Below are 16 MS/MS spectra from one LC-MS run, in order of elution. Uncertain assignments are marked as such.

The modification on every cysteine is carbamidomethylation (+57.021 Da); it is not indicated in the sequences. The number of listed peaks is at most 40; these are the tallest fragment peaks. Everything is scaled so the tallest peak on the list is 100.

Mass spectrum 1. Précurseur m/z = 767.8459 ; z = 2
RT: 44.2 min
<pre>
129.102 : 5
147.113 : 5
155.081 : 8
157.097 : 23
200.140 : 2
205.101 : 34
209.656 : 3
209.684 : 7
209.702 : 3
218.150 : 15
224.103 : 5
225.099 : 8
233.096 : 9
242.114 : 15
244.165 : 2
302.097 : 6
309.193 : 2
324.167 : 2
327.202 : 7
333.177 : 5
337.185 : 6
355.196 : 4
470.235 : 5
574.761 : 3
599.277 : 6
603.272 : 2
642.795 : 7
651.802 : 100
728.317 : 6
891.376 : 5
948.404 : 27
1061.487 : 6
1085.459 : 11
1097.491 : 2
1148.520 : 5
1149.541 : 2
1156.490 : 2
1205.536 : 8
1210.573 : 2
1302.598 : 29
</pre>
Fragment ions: 651.802: y12++; 205.101: a2; 1302.598: y12; 948.404: y8; 242.114: internal-PGS; 218.150: y2; 233.096: b2; 1205.536: y11; 155.081: internal-PG; 642.795: y12-H2O++; 1061.487: y9; 728.317: y6; 599.277: y5; 333.177: y3; 129.102: y1-H2O; 224.103: internal-PGS-H2O; 891.376: y7; 470.235: y4; 1148.520: y10; 147.113: y1; 355.196: internal-PGSL; 574.761: y10++; 603.272: y11++; 200.140: y2-H2O
Best match: TMPGSLGYEEHDAK
How sure: very strong, 99%
Next best: none in contention
Mods: none | Intensity explained: 78% | Bond coverage: 12 of 13

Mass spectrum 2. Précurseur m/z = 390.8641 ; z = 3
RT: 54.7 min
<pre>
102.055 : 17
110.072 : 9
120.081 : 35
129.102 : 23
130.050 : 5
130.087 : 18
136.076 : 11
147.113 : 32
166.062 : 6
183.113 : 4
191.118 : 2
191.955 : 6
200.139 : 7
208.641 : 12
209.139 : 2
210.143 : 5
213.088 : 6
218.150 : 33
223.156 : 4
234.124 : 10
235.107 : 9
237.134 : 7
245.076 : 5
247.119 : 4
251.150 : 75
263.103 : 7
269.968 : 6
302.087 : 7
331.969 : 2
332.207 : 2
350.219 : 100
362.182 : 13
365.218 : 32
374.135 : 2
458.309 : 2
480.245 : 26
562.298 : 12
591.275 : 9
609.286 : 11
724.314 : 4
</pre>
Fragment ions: 350.219: b3; 251.150: b2; 120.081: imm(F); 218.150: y2; 365.218: y3; 147.113: y1; 480.245: y4; 129.102: y1-H2O; 130.087: y1-NH3; 102.055: imm(E); 562.298: b5; 609.286: y5; 235.107: internal-DF-CO; 110.072: imm(H); 591.275: y5-H2O; 263.103: internal-DF; 200.139: y2-H2O; 237.134: internal-HV; 213.088: internal-PD; 245.076: internal-DE; 183.113: y3++; 724.314: y6; 223.156: a2; 209.139: internal-HV-CO; 332.207: b3-H2O
Best match: LHVPDEDFAK
How sure: very strong, 99%
Next best: none in contention
Mods: none | Intensity explained: 84% | Bond coverage: 8 of 9

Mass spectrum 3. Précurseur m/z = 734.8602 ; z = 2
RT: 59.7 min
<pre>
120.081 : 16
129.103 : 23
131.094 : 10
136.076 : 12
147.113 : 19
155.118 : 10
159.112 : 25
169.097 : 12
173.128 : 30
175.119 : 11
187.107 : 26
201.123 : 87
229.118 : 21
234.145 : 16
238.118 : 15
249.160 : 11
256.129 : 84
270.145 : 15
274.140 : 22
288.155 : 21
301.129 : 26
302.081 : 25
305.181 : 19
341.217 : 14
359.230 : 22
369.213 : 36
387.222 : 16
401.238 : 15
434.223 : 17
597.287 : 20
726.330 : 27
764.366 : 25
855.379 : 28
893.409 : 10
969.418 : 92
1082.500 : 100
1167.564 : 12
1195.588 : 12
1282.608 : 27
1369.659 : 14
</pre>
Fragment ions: 1082.500: y9; 969.418: y8; 201.123: internal-SI; 256.129: b3-H2O; 369.213: b4-H2O; 173.128: internal-SI-CO; 855.379: y7; 726.330: y6; 1282.608: y11; 187.107: b2; 159.112: a2; 129.103: y1-H2O; 274.140: b3; 359.230: a4; 288.155: y3-NH3; 597.287: y5; 305.181: y3; 147.113: y1; 434.223: y4; 387.222: b4; 234.145: y2; 401.238: internal-SSIL; 1369.659: y12; 341.217: internal-ILN; 1195.588: y10; 136.076: imm(Y); 169.097: b2-H2O
Best match: VSSILNEEYEASK
How sure: very strong, 99%
Next best: none in contention
Mods: none | Intensity explained: 80% | Bond coverage: 12 of 12

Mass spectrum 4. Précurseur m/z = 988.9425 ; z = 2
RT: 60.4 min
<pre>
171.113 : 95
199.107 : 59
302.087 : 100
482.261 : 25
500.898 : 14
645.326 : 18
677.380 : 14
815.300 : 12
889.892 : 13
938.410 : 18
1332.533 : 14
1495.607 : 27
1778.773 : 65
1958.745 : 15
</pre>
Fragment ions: 171.113: a2; 1778.773: y16; 199.107: b2; 1495.607: y13; 482.261: b5; 645.326: b6; 938.410: y17++; 677.380: y7; 889.892: y16++
Best match: TPPSVYDYDM[+15.9949]DSGTSVVK
How sure: strong, 90%
Next best: none in contention
Mods: oxidation on M10 | Intensity explained: 68% | Bond coverage: 5 of 17

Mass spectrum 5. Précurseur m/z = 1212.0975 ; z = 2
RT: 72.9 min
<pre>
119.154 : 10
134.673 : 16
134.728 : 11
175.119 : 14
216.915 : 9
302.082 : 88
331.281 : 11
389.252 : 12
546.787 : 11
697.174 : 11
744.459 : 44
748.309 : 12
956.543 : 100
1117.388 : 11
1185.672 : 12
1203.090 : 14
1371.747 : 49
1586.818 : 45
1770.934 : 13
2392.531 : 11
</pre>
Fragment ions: 956.543: y8; 1371.747: y12; 1586.818: y14; 744.459: y6; 175.119: y1; 1203.090: parent-H2O++; 1770.934: y16; 748.309: b7-H2O; 389.252: y3; 1185.672: y10
Best match: GYSEESLASQGETKPDLEIITR
How sure: strong, 90%
Next best: none in contention
Mods: none | Intensity explained: 63% | Bond coverage: 8 of 21

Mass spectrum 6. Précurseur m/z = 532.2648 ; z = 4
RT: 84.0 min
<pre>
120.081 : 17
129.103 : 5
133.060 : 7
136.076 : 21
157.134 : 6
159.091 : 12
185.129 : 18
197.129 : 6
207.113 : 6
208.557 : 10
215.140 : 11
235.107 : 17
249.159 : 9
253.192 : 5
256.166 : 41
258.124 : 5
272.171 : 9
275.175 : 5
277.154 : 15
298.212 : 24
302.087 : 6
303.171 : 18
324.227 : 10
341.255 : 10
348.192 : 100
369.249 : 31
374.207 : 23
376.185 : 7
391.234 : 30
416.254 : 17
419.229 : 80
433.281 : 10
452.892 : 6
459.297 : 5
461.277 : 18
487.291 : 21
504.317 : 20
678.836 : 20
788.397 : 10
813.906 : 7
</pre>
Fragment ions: 136.076: imm(Y); 678.836: y10++; 159.091: imm(W); 215.140: a2; 813.906: y13++; 452.892: y10+++
Best match: ELAWNGVPHYMRPDVWR
How sure: weak, 60%
Next best: another sequence or form, weak, 40%

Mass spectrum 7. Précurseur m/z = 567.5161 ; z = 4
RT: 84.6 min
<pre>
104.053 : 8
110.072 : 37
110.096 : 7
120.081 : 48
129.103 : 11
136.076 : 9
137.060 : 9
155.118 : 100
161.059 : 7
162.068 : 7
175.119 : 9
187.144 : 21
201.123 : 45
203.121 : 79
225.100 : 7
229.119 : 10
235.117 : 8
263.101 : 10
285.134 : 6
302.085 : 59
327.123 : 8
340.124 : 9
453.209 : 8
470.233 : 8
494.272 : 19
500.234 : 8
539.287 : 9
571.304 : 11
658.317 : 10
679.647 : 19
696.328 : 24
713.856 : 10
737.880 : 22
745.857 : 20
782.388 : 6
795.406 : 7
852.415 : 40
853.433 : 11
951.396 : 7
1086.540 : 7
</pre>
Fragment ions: 203.121: a2; 120.081: imm(F); 852.415: y8; 110.072: imm(H); 696.328: y6; 745.857: y14++; 679.647: y18+++; 494.272: y4; 713.856: y14-CH4SO++; 263.101: internal-FD; 175.119: y1; 104.053: imm(M); 235.117: internal-PH; 225.100: internal-HS; 1086.540: y10; 795.406: y7; 285.134: internal-FH
Best match: VMFDFHSM[+15.9949]GLPHGVSDAFTR
How sure: strong, 90%
Next best: none in contention
Mods: oxidation on M8 | Intensity explained: 47% | Bond coverage: 8 of 19

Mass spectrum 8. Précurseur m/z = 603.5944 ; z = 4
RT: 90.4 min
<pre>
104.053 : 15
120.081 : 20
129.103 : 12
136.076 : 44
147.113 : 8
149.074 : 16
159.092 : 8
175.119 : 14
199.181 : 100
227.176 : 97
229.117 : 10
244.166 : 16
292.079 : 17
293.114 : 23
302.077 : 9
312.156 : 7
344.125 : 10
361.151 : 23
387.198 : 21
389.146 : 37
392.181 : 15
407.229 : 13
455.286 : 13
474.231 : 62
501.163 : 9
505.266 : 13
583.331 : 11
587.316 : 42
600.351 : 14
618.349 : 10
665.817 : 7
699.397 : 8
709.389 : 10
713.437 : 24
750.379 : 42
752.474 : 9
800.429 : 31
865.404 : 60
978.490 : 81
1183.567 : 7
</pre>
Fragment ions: 800.429: y14++; 713.437: b6; 120.081: imm(F); 244.166: y2; 104.053: imm(M); 600.351: b5; 129.103: y1-H2O; 583.331: b5-NH3; 709.389: b12++; 752.474: y7; 147.113: y1; 699.397: y12++
Best match: KLMLNLVSDFQQNKPLALNPK
How sure: strong, 90%
Next best: none in contention
Mods: none | Intensity explained: 18% | Bond coverage: 8 of 20
Further peaks fit a co-eluting peptide: LLLDYLSPDR [z=2] - 175.119: y1; 227.176: b2; 387.198: y3; 455.286: b4; 474.231: y4; 587.316: y5; 618.349: b5; 750.379: y6; 865.404: y7; 978.490: y8

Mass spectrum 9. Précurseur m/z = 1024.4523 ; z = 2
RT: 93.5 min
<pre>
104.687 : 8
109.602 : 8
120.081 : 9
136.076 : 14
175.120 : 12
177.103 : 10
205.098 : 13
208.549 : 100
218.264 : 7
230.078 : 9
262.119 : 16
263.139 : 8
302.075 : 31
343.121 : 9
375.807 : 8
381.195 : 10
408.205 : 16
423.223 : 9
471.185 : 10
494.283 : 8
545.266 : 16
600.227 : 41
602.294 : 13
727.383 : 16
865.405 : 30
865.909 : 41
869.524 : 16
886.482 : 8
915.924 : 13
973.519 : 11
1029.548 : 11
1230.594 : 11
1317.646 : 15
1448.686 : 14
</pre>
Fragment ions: 600.227: b5; 545.266: y5; 408.205: y4; 1317.646: y12; 1448.686: y13; 1230.594: y11; 471.185: b4; 343.121: b3
Best match: [+42.0106]-ANDQEMSGWTDLLHSSSK
How sure: strong, 90%
Next best: none in contention
Mods: acetylation on the N-terminus | Intensity explained: 23% | Bond coverage: 7 of 17

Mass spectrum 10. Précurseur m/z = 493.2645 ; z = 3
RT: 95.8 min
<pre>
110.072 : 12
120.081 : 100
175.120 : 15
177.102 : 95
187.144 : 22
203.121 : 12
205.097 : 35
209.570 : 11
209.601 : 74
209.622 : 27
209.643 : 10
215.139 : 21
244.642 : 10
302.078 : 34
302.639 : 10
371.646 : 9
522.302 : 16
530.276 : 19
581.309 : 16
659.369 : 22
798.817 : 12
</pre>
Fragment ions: 120.081: imm(F); 177.102: a2; 205.097: b2; 209.622: y3-NH3++; 659.369: y5; 187.144: internal-LT-CO; 215.139: internal-LT; 530.276: y9++; 522.302: y4; 175.120: y1; 110.072: imm(H)
Best match: GFLTTADIHSLFR
How sure: strong, 90%
Next best: none in contention
Mods: none | Intensity explained: 66% | Bond coverage: 5 of 12

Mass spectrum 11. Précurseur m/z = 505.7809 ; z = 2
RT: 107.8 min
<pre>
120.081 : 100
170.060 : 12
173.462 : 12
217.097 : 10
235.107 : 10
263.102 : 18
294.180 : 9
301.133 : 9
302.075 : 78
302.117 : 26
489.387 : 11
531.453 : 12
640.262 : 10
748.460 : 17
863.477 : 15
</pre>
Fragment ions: 120.081: imm(F); 263.102: b2; 748.460: y6; 863.477: y7; 235.107: a2; 294.180: y2
Best match: FDIEVLFK
How sure: strong, 90%
Next best: none in contention
Mods: none | Intensity explained: 49% | Bond coverage: 3 of 7

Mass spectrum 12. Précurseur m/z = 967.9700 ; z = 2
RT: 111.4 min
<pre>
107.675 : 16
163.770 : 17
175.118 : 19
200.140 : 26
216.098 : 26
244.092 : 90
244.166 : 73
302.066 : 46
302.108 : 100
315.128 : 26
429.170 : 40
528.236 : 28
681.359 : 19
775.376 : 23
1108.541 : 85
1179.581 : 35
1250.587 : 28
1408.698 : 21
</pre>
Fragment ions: 244.092: b2; 1108.541: y10; 244.166: y2; 429.170: b4; 1179.581: y11; 528.236: b5; 315.128: b3; 216.098: a2; 775.376: y7
Best match: NEANVDLASVFDSITDPK
How sure: strong, 90%
Next best: none in contention
Mods: none | Intensity explained: 59% | Bond coverage: 8 of 17

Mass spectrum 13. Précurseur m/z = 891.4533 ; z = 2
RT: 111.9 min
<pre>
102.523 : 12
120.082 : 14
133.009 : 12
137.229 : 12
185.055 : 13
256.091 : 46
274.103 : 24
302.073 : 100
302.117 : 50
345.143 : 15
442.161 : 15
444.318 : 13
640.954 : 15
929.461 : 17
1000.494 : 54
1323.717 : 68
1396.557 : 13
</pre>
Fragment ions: 1323.717: y11; 256.091: b3-H2O; 274.103: b3; 929.461: y7; 345.143: b4; 442.161: b5-NH3; 120.082: imm(F); 185.055: b2-H2O
Best match: DSAANPLIAFTYEELK
How sure: strong, 90%
Next best: none in contention
Mods: none | Intensity explained: 43% | Bond coverage: 4 of 15

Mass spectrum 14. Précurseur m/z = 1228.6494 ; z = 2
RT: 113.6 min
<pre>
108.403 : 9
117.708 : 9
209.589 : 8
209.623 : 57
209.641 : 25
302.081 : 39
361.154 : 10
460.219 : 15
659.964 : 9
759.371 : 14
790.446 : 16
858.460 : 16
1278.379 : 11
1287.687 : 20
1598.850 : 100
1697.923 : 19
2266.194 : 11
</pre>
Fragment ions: 1598.850: y14; 1287.687: y11; 1697.923: y15; 790.446: y6; 858.460: b7; 759.371: b6; 361.154: internal-VM[+15.9949]N
Best match: LWVM[+15.9949]NVVPVDAPDTLPIIYER
How sure: weak, 60%
Next best: another sequence or form, weak, 40%

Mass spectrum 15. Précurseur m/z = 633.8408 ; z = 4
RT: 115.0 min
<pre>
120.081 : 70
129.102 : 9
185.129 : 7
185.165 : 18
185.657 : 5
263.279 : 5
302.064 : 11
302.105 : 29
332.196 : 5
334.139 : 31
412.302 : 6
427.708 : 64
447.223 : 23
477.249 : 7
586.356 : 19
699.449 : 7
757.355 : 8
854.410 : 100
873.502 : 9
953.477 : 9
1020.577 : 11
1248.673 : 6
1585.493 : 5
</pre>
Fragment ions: 854.410: y8; 120.081: imm(F); 427.708: y8++; 334.139: internal-DFA; 447.223: internal-LDFA; 586.356: b6; 1020.577: b10; 873.502: b9; 953.477: y9; 757.355: y7; 185.129: internal-AL; 477.249: y9++; 699.449: b7; 1248.673: b12; 332.196: internal-FAL
Best match: KLTGSVISSFLDFALVPGSEAHTR
How sure: strong, 90%
Next best: none in contention
Mods: none | Intensity explained: 81% | Bond coverage: 8 of 23

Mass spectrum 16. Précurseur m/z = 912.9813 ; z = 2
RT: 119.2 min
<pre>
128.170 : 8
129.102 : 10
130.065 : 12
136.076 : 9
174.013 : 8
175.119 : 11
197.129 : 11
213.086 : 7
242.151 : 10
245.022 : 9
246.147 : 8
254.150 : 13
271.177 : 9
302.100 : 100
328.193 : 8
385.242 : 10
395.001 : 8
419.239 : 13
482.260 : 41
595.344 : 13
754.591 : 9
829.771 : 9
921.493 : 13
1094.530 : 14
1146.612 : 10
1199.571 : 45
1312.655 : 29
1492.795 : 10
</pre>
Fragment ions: 1199.571: y9; 1312.655: y10; 921.493: y7; 254.150: b3-H2O; 175.119: y1; 385.242: b4; 271.177: y2-NH3; 136.076: imm(Y)
Best match: LASLQIDYPM[+15.9949]LFELR
How sure: strong, 90%
Next best: none in contention
Mods: oxidation on M10 | Intensity explained: 30% | Bond coverage: 5 of 14

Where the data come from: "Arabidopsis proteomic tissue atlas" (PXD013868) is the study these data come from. The sample was obtained from Arabidopsis thaliana. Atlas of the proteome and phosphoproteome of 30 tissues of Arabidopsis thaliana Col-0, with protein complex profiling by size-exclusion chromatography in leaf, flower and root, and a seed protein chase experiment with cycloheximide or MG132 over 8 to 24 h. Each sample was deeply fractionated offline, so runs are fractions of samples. Sample details: strain: Columbia-0; genotype: wild type. The sample was digested using trypsin. Acquired on Q Exactive HF with HCD.